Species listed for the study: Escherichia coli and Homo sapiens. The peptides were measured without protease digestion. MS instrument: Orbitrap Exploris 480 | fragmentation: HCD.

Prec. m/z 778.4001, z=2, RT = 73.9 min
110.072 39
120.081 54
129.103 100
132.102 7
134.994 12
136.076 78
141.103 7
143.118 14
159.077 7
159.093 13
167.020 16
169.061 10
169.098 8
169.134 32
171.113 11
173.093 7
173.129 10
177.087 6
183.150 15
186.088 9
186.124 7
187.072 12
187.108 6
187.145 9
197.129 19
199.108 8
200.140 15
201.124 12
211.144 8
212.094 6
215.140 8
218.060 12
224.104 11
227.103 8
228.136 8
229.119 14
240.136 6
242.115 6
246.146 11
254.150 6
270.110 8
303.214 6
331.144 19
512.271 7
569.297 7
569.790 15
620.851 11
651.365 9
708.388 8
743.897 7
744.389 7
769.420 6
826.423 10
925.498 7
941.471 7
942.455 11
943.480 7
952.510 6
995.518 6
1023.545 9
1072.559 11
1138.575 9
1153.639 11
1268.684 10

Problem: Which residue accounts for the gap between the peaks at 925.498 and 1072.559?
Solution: They sit 147.061 apart, and that matches phenylalanine (F) (residue mass 147.068).

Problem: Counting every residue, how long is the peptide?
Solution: 15 residues long.

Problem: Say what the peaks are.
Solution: Imm-H at 110.072; Imm-F at 120.081; y1 at 132.102; a2 at 159.077; b2-H2O at 169.061; b2 at 187.072; y2-H2O at 228.136; y2-NH3 at 229.119; y2 at 246.146; b3-H2O at 270.110; int PVFVHA at 651.365; y8 at 826.423; y9 at 925.498; y10 at 1072.559; y12 at 1268.684

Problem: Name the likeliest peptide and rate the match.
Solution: EGTPVFVHAGPFANI 0.99

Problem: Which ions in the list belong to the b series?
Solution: b2.

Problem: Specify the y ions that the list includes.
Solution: y1, y2, y8, y9, y10 and y12.

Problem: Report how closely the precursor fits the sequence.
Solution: From the calculated m/z, 778.3988, an error of +1.7 ppm follows.